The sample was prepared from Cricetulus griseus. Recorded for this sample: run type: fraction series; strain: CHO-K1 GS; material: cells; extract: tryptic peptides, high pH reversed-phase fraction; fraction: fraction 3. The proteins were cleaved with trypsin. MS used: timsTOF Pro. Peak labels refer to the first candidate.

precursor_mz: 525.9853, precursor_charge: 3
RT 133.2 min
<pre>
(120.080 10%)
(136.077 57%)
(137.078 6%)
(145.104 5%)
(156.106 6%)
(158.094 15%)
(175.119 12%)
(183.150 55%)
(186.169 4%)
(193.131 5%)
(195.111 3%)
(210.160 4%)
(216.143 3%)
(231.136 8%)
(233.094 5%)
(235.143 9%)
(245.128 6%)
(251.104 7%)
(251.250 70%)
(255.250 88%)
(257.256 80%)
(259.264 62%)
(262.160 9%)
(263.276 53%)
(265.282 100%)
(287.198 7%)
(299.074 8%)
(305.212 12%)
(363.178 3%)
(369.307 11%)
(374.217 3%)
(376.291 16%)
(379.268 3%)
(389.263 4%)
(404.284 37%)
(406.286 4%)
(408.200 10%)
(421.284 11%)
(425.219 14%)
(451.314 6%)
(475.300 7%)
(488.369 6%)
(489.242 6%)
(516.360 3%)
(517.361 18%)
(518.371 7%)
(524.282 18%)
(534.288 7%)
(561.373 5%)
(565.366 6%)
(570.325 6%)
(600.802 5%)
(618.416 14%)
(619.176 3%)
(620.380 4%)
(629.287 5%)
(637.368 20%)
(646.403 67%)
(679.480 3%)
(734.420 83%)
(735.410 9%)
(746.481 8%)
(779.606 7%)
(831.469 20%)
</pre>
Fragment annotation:
175.119  y1
425.219  y3
524.282  y4
637.368  y5
734.420  y6
831.469  y7
404.284  b1
517.361  b2
646.403  b3
158.094  y1-NH3
245.128  y2-NH3
376.291  a1
618.416  a3
570.325  int PPIVY
136.077  Imm-Y
305.212  tag ion
Best hit: [+304.2071]-VLEVPPIVYSR
Match confidence: very strong, 99%
Other candidates: -
PTMs: a TMTpro tag on the N-terminus
Formula: C68[13C]7H123N15[15N]2O19
Calculated monoisotopic mass: 1574.9357 Da
Error: -1.0 ppm
Matched intensity: 36%
Backbone bonds with an ion: 9 of 10
Source protein: Cytosolic acyl coenzyme A thioester hydrolase (Acot7, A0A8C2LKR1)
Residues: 173-183
Species: Cricetulus griseus
Stretches of unproven order: Y9-S10